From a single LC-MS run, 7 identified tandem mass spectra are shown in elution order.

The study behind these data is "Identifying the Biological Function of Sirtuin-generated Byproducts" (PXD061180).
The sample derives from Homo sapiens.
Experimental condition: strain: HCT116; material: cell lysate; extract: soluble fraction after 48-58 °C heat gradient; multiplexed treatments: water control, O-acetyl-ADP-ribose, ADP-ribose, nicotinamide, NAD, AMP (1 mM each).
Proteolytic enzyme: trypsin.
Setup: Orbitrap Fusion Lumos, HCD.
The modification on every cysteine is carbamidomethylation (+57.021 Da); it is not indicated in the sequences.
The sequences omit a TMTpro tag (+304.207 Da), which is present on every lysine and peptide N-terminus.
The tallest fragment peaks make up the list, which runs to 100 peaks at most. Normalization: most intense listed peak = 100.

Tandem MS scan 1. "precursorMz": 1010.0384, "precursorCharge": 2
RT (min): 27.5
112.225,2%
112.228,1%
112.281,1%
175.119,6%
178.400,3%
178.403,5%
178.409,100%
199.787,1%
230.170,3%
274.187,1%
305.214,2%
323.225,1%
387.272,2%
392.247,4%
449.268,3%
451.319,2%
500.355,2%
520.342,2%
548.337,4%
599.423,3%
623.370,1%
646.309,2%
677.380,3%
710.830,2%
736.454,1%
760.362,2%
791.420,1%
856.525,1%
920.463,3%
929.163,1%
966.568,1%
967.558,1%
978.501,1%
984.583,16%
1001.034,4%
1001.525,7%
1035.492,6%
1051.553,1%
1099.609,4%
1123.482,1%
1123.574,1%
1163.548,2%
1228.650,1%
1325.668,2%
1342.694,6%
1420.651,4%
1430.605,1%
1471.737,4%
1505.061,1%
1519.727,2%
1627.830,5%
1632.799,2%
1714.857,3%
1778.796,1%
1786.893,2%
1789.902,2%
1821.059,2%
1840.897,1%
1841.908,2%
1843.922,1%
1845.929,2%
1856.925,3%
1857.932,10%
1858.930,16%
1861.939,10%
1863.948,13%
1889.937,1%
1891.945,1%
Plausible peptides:
* SGVENEDQQEVILVR - 99%
Peak assignments:
y(1)	175.119
y(2)	274.187
tag ion	305.214
y(3)	387.272
b(1)	392.247
b(2)	449.268
y(4)	500.355
a(3)	520.342
b(3)	548.337
y(5)	599.423
b(4)	677.380
b(5)	791.420
y(7)	856.525
b(6)	920.463
y(8)-H2O	966.568
y(8)-NH3	967.558
y(8)	984.583
precursor-H2O++	1001.034
precursor-NH3++	1001.525
b(7)	1035.492
y(9)	1099.609
b(8)	1163.548
y(10)	1228.650
y(11)-NH3	1325.668
y(11)	1342.694
b(10)	1420.651
y(12)	1471.737
b(11)	1519.727
y(14)	1627.830
b(12)	1632.799

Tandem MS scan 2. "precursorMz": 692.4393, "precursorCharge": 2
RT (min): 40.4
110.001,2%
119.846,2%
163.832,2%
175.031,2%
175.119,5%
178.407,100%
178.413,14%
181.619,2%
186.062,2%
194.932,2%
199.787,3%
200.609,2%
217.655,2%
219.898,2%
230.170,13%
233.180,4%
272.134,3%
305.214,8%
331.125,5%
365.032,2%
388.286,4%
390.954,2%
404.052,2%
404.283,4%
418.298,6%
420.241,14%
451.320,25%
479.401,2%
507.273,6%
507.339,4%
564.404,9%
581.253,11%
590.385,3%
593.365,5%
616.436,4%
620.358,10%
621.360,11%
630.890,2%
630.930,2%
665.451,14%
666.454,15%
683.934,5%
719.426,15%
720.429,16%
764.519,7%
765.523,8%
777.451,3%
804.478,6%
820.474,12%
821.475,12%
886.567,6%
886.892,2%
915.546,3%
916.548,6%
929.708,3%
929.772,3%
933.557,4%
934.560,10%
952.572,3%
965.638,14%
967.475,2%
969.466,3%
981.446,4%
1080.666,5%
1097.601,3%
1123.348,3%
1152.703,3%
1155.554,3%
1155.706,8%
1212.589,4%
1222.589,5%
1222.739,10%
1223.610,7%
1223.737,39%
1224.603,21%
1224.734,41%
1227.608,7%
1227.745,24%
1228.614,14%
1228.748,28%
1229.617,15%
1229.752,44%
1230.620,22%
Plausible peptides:
* DSLVTLK - 98%
Peak assignments:
tag ion	305.214
b(1)	420.241
y(1)	451.320
b(2)	507.273
y(2)	564.404
b(3)	620.358
y(3)	665.451
b(4)	719.426
y(4)	764.519
b(5)	820.474
b(5) iso1	821.475
b(6)-H2O	915.546
b(6)	933.557

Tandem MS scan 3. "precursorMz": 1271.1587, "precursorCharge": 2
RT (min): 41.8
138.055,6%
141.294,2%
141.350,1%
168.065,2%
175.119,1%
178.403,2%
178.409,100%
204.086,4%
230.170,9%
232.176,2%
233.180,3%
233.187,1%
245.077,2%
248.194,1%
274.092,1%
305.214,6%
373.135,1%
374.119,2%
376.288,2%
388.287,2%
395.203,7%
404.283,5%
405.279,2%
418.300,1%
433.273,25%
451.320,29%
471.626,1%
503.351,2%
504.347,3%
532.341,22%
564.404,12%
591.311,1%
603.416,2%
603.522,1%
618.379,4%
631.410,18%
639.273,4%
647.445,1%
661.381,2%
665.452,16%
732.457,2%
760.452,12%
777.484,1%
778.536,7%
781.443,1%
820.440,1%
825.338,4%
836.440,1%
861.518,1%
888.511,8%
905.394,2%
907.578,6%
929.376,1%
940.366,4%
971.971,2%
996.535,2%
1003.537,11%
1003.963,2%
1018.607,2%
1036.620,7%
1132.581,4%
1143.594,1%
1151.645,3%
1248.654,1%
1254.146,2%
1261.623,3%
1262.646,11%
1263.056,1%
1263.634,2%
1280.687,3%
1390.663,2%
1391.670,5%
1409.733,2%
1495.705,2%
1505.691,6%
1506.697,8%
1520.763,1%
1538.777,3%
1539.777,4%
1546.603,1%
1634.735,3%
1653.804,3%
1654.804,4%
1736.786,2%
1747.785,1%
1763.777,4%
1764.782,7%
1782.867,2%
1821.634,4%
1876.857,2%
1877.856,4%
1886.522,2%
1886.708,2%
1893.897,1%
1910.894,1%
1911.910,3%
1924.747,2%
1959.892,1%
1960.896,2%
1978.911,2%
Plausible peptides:
* QVVEQDEEEDEELTLK - 99%
Peak assignments:
internal DE	245.077
tag ion	305.214
internal EQD	373.135
internal DEE	374.119
a(1)	405.279
b(1)	433.273
y(1)	451.320
a(2)	504.347
b(2)	532.341
y(2)	564.404
a(3)	603.416
b(3)	631.410
y(3)-H2O	647.445
y(3)	665.452
a(4)	732.457
b(4)	760.452
y(4)	778.536
b(5)	888.511
y(5)	907.578
b(6)	1003.537
y(6)-H2O	1018.607
y(6)	1036.620
b(7)	1132.581
y(7)	1151.645
b(8)	1261.623
precursor-NH3++	1262.646
y(8)	1280.687
b(9)	1390.663
y(9)	1409.733
b(10)	1505.691
b(10) iso1	1506.697
y(10)-H2O	1520.763
y(10)	1538.777
y(10) iso1	1539.777
b(11)	1634.735
y(11)	1653.804
y(11) iso1	1654.804
b(12)	1763.777
b(12) iso1	1764.782
b(13)	1876.857
b(13) iso1	1877.856
y(13)	1910.894
b(14)-H2O	1959.892
b(14)-NH3	1960.896

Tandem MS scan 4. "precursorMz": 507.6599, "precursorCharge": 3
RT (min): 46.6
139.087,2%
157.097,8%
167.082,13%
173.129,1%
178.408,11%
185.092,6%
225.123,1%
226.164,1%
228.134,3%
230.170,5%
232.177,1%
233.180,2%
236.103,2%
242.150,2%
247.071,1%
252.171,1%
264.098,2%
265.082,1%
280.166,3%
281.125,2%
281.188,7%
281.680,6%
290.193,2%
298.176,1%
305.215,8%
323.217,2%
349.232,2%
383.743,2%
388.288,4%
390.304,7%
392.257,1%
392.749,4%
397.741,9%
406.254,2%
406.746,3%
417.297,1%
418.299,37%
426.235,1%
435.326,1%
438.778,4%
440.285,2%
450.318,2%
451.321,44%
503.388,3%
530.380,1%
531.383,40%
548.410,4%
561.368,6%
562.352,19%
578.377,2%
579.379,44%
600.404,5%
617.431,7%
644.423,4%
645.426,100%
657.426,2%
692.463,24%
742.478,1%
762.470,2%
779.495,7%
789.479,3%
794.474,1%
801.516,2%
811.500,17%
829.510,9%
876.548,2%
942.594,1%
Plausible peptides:
* LLNPSLQK - 99%
Peak assignments:
internal PS-CO	157.097
internal PS-H2O	167.082
internal PS	185.092
y(1)++	226.164
internal LN	228.134
internal LQ	242.150
internal PSL-H2O	280.166
y(2)-NH3++	281.680
y(2)++	290.193
internal PSL	298.176
tag ion	305.215
a(1)	390.304
b(1)	418.299
internal PSLQ	426.235
y(5)++	438.778
y(1)	451.321
a(2)	503.388
b(2)	531.383
y(2)-H2O	561.368
y(2)-NH3	562.352
y(2)	579.379
a(3)	617.431
b(3)	645.426
y(3)	692.463
b(4)	742.478
y(4)-NH3	762.470
y(4)	779.495
a(5)	801.516
b(5)-H2O	811.500
b(5)	829.510
y(5)	876.548
b(6)	942.594

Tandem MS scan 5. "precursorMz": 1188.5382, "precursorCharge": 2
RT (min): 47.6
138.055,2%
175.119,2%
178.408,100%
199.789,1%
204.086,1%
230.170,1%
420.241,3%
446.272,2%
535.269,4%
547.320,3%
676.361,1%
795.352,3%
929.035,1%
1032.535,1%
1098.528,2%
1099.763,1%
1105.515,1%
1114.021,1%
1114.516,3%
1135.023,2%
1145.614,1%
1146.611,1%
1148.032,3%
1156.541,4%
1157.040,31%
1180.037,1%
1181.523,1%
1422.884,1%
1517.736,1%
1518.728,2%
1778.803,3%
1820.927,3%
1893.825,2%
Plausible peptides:
* DDMEM(+15.99)CELNLEETGLTR - 85%
Peak assignments:
y(1)	175.119
b(1)	420.241
y(4)	446.272
b(2)	535.269
y(5)	547.320
y(6)	676.361
b(4)	795.352
y(9)	1032.535
y(10)	1145.614
y(10) iso1	1146.611
precursor-CH4SO++	1156.541

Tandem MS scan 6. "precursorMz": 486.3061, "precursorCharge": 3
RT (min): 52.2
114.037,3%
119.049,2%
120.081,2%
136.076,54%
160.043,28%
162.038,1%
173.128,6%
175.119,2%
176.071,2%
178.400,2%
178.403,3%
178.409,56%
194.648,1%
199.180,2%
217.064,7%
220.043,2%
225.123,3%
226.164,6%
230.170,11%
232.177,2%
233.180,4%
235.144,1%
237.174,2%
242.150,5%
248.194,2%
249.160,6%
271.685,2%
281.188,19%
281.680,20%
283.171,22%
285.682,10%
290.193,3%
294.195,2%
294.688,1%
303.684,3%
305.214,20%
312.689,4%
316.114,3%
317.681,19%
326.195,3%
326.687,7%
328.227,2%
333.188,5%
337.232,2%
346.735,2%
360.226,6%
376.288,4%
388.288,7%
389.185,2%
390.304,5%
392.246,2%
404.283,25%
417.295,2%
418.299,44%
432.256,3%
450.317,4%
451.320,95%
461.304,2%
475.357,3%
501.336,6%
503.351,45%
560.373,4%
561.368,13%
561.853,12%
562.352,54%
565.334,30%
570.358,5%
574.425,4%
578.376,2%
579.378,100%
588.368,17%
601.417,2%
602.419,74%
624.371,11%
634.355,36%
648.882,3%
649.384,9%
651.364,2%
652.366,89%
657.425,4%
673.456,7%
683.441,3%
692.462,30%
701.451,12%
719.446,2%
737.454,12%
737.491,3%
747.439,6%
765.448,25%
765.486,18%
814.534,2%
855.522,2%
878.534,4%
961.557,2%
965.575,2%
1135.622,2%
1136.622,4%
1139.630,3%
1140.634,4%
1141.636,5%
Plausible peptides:
* LM(+15.99)SLIQK - 99%
Peak assignments:
y(1)++	226.164
internal IQ	242.150
y(2)-NH3++	281.680
y(2)++	290.193
tag ion	305.214
y(3)++	346.735
a(1)	390.304
b(1)	418.299
y(1)	451.320
b(2)-CH4SO	501.336
y(2)-H2O	561.368
y(2)-NH3	562.352
b(2)	565.334
y(2)	579.378
b(3)-CH4SO	588.368
a(3)	624.371
b(3)-H2O	634.355
b(3)	652.366
y(3)	692.462
b(4)-CH4SO	701.451
a(4)	737.454
b(4)-H2O	747.439
b(4)	765.448
b(5)-CH4SO	814.534
b(5)	878.534

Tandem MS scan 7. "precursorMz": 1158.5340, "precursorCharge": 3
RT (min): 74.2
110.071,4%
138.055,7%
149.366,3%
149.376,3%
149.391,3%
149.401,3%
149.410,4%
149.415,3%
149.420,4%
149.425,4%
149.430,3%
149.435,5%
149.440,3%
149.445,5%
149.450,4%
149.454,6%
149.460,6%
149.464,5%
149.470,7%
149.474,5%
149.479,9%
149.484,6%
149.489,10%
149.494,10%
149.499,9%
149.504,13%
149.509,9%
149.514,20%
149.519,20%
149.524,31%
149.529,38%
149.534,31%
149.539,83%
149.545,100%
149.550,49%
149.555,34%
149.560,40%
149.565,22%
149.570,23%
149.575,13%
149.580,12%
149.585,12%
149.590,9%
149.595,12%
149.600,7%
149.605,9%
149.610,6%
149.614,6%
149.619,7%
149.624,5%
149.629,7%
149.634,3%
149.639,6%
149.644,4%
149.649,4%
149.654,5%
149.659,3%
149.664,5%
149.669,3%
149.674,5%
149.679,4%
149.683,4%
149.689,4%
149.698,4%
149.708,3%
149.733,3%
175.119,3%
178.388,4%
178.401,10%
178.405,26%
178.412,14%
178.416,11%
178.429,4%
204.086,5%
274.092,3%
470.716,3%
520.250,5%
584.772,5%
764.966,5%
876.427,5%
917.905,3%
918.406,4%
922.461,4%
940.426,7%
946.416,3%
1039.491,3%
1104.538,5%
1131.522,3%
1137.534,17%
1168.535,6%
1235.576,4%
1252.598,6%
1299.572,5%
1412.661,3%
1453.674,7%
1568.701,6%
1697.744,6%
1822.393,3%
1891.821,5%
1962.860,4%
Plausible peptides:
* M(+15.99)TEEEVEMLVAGHEDSNGCINYEELVR - 90%
Peak assignments:
imm H	110.071
y(1)	175.119
b(5)-CH4SO	876.427
y(15)++	917.905
y(15)++ iso1	918.406
y(7)	922.461
b(5)	940.426
y(16)++	946.416
b(6)	1039.491
b(7)-CH4SO	1104.538
b(7)	1168.535
y(10)-NH3	1235.576
y(10)	1252.598
b(8)	1299.572
b(9)	1412.661
y(12)	1453.674
y(13)	1568.701
y(14)	1697.744
y(16)	1891.821
y(17)	1962.860